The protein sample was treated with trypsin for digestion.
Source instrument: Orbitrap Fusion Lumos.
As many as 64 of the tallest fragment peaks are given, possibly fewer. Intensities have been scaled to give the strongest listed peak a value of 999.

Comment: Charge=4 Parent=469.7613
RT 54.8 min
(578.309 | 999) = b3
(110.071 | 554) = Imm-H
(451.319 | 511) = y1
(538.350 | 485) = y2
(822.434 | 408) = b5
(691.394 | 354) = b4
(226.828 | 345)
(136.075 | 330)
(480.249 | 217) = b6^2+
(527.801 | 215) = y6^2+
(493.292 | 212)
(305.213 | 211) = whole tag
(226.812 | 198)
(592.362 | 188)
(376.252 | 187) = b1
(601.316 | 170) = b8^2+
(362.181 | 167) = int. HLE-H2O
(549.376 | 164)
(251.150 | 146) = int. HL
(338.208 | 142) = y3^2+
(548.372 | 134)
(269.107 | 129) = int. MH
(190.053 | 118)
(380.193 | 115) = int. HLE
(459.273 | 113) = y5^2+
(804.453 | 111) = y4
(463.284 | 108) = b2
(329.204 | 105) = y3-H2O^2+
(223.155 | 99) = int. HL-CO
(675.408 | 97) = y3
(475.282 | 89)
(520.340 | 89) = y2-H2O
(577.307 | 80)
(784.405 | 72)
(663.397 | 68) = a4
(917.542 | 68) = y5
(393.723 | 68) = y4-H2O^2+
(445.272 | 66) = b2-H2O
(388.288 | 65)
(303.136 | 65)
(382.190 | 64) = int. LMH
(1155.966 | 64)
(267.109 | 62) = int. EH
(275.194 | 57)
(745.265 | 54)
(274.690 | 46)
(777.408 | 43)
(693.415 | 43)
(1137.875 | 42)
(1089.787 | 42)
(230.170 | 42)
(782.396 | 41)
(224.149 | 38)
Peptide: (+304.21)-ASDLMHLEHSK(+304.21)
Reliability: confident
Next best: none close
Chemical formula: C69[13C]14H136N18[15N]4O24S
Calculated mass: 1875.0170 Da
Precursor mass error: -0.5 ppm
Bonds covered: 10 of 10
Stretches of unproven order: none